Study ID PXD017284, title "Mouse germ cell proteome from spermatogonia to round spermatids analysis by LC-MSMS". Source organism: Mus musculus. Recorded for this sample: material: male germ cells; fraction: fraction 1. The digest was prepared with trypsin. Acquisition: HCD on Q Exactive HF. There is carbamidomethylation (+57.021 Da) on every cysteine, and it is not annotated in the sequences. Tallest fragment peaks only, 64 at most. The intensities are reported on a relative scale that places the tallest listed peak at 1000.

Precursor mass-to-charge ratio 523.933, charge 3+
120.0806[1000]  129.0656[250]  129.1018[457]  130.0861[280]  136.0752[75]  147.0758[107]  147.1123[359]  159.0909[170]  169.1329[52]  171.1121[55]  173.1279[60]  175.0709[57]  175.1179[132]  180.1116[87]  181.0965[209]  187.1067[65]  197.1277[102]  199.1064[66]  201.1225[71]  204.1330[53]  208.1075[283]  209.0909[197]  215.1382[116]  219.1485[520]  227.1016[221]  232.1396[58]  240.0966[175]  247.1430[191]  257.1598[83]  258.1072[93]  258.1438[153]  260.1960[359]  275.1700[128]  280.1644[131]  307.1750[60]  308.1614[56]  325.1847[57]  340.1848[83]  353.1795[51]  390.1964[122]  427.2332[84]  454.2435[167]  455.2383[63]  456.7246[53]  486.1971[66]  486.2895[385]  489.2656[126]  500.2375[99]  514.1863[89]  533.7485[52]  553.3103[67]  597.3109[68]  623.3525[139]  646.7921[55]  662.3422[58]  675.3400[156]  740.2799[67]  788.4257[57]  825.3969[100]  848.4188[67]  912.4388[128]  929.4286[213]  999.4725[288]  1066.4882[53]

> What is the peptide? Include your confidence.
QPVFVSSSDHPELK
Posterior probability: 0.99
Not ruled out: -

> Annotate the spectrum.
147.1123: y1; 260.1960: y2; 486.2895: y4; 623.3525: y5; 825.3969: y7; 912.4388: y8; 456.7246: y8++; 999.4725: y9; 500.2375: y9++; 325.1847: b3; 129.1018: y1-H2O; 130.0861: y1-NH3; 208.1075: b2-H2O; 209.0909: b2-NH3; 307.1750: b3-H2O; 308.1614: b3-NH3; 454.2435: b4-H2O; 553.3103: b5-H2O; 929.4286: b9-H2O; 1066.4882: b10-H2O; 533.7485: b10-H2O++; 646.7921: b12-H2O++; 147.0758: int. SS-CO; 169.1329: int. PV-CO; 175.0709: int. SS; 187.1067: int. VS; 197.1277: int. PV; 199.1064: int. PE-CO; 219.1485: int. VF-CO; 227.1016: int. PE; 247.1430: int. VF; 340.1848: int. PEL; 120.0806: immonium F